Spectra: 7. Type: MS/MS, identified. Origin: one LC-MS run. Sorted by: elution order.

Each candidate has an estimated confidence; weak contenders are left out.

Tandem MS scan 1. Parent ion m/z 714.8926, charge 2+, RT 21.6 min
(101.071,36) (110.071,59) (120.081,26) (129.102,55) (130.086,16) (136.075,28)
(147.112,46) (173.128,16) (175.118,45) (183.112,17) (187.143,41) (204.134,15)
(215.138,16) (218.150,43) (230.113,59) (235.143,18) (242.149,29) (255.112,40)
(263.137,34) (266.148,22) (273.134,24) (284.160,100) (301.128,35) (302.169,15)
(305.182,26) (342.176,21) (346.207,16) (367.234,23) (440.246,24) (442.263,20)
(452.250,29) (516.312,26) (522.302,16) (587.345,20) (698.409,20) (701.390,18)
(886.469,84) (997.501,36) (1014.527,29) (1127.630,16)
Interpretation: ISTLQGQNAGLQAK (very strong, 99%)
Calculated monoisotopic mass: 1427.7732 Da; Mass error: -1.8 ppm; Source protein: Uncharacterized protein (PCOR1329_LOCUS23340, A0ABN9RVA1); Observed mass: 1427.771 Da
Assignments: 101.071 imm Q, 129.102 y1-H2O, 130.086 y1-NH3, 147.112 y1, 173.128 a2, 183.112 b2-H2O, 187.143 TL-CO internal, 215.138 TL internal, 218.150 y2, 242.149 LQ internal, 284.160 b3-H2O, 302.169 b3, 346.207 y3, 442.263 y4-NH3, 516.312 y5, 587.345 y6, 701.390 y7, 886.469 y9, 997.501 y10-NH3, 1014.527 y10

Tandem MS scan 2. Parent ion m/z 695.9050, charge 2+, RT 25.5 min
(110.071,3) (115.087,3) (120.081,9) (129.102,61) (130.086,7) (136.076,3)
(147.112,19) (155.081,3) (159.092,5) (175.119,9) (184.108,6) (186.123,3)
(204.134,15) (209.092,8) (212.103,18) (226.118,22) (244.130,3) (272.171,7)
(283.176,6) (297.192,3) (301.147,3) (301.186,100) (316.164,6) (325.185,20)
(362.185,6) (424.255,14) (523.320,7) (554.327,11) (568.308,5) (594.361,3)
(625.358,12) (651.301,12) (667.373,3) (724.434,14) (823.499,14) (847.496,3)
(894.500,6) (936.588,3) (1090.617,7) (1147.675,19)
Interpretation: DKPNIVVAGPVPGK (very strong, 99%)
Calculated monoisotopic mass: 1389.7980 Da; Mass error: -1.8 ppm; Observed mass: 1389.795 Da
Assignments: 129.102 y1-H2O, 130.086 y1-NH3, 147.112 y1, 155.081 GP internal, 184.108 PN-CO internal, 186.123 y2-H2O, 204.134 y2, 212.103 PN internal, 226.118 b2-H2O, 244.130 b2, 283.176 y3-H2O, 301.186 y3, 325.185 PNI internal, 424.255 PNIV internal, 523.320 PNIVV internal, 554.327 y6, 568.308 b5, 594.361 PNIVVA internal, 625.358 y7, 667.373 b6, 724.434 y8, 823.499 y9, 894.500 b9, 936.588 y10, 1090.617 b11, 1147.675 y12

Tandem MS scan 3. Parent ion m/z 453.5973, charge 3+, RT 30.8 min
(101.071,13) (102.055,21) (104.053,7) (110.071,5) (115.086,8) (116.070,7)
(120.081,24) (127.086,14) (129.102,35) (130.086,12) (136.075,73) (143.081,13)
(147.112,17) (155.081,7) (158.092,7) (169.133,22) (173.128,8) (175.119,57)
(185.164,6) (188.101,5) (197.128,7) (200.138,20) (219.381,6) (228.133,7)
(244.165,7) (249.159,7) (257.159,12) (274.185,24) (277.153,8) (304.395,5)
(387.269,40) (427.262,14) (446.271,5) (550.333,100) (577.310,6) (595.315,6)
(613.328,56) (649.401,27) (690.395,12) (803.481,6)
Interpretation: KANIEGPVYLVR (very strong, 99%)
Calculated monoisotopic mass: 1357.7718 Da; Mass error: -1.3 ppm; Source protein: Uncharacterized protein (PCOR1329_LOCUS25322, A0ABN9S093); Observed mass: 1357.770 Da
Assignments: 102.055 imm E, 127.086 GP-CO internal, 136.075 imm Y, 155.081 GP internal, 158.092 y1-NH3, 169.133 PV-CO internal, 175.119 y1, 197.128 PV internal, 200.138 b2, 228.133 NI internal, 249.159 YL-CO internal, 257.159 y2-NH3, 274.185 y2, 277.153 YL internal, 387.269 y3, 427.262 b4, 550.333 y4, 595.315 b6-H2O, 613.328 b6, 649.401 y5, 803.481 y7

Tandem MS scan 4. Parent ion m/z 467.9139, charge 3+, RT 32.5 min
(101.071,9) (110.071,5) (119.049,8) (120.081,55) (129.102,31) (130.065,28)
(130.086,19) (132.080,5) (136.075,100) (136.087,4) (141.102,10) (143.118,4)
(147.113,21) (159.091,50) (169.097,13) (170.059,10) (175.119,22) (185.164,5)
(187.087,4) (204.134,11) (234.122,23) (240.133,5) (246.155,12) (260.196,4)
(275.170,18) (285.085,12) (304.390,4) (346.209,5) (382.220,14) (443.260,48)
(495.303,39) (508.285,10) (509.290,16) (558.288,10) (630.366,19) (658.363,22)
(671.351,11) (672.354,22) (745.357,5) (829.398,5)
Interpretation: RPAGLYWDPAAGK (very strong, 99%)
Calculated monoisotopic mass: 1400.7201 Da; Mass error: -0.2 ppm; Source protein: Starch synthase catalytic domain-containing protein (PCOR1329_LOCUS67616, A0ABN9WI96); Observed mass: 1400.720 Da
Assignments: 129.102 y1-H2O, 130.086 y1-NH3, 136.075 imm Y, 141.102 PA-CO internal, 147.113 y1, 159.091 imm W, 169.097 PA internal, 204.134 y2, 240.133 PAA internal, 275.170 y3, 346.209 y4, 382.220 b4, 443.260 y5, 495.303 b5, 558.288 y6, 658.363 b6

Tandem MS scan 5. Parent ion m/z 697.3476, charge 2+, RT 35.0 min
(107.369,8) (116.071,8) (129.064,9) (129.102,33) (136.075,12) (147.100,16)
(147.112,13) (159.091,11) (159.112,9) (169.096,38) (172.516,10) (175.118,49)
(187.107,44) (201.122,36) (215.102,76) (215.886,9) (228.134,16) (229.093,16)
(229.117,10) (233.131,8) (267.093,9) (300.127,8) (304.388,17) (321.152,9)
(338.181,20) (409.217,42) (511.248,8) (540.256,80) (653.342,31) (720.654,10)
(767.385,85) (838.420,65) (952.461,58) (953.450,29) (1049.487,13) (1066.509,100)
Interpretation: VDINNANIMAYR (very strong, 99%)
Calculated monoisotopic mass: 1392.6820 Da; Mass error: -1.0 ppm; Observed mass: 1392.681 Da
Assignments: 136.075 imm Y, 175.118 y1, 187.107 a2, 201.122 DI-CO internal, 215.102 b2, 228.134 IN internal, 229.093 NN internal, 229.117 DI internal, 300.127 NNA internal, 321.152 y2-NH3, 338.181 y2, 409.217 y3, 540.256 y4, 653.342 y5, 767.385 y6, 838.420 y7, 952.461 y8, 1049.487 y9-NH3, 1066.509 y9

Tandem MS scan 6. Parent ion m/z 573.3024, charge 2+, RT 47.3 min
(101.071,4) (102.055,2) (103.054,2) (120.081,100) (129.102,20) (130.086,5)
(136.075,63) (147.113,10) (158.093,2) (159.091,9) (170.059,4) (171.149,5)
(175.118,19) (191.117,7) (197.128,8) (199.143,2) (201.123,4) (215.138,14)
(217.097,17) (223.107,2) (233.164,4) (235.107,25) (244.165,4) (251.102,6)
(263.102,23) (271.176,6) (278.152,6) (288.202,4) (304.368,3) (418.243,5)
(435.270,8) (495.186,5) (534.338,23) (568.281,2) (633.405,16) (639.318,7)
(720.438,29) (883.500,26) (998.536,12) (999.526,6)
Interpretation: FDYSVVFLR (very strong, 99%)
Calculated monoisotopic mass: 1144.5917 Da; Mass error: -1.3 ppm; Source protein: glycylpeptide N-tetradecanoyltransferase (PCOR1329_LOCUS68789, A0ABN9WRX3); Observed mass: 1144.590 Da
Assignments: 120.081 imm F, 136.075 imm Y, 158.093 y1-NH3, 171.149 VV-CO internal, 175.118 y1, 199.143 VV internal, 223.107 YS-CO internal, 235.107 a2, 251.102 YS internal, 263.102 b2, 271.176 y2-NH3, 288.202 y2, 418.243 y3-NH3, 435.270 y3, 495.186 b4-H2O, 534.338 y4, 633.405 y5, 720.438 y6, 883.500 y7, 998.536 y8

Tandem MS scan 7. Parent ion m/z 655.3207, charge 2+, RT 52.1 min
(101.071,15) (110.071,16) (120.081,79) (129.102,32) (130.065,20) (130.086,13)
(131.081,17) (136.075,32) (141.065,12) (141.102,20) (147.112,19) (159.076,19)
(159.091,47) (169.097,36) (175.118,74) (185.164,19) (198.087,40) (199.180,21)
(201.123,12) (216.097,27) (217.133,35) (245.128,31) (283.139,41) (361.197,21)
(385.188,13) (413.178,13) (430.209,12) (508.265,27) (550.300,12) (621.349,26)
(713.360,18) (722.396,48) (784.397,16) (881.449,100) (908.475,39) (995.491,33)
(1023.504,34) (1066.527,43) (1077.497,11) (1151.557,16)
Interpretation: ASGADWTLFWR (very strong, 99%)
Calculated monoisotopic mass: 1308.6251 Da; Mass error: +1.3 ppm; Source protein: Selenoprotein O (PCOR1329_LOCUS45659, A0ABN9U719); Observed mass: 1308.627 Da
Assignments: 120.081 imm F, 131.081 a2, 141.065 b2-H2O, 159.076 b2, 159.091 imm W, 175.118 y1, 198.087 b3-H2O, 216.097 b3, 361.197 y2, 508.265 y3, 621.349 y4, 722.396 y5, 908.475 y6, 1023.504 y7, 1151.557 y9

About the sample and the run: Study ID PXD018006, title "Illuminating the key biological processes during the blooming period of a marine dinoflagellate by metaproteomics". Taxon: Prorocentrum donghaiense. Trypsin digestion, Strata-X C18 desalting, high-pH reversed-phase fractionation into 10 fractions, each analysed twice by nano-LC-MS/MS on a Q Exactive HF, data-dependent top-30 acquisition, label-free. Experimental condition: material: cells (field phytoplankton); setting: coastal sea, dinoflagellate bloom area; extract: tryptic peptides, high-pH reversed-phase fraction. Protein digestion was performed with trypsin. Fragment spectra were generated by HCD and measured on Q Exactive HF.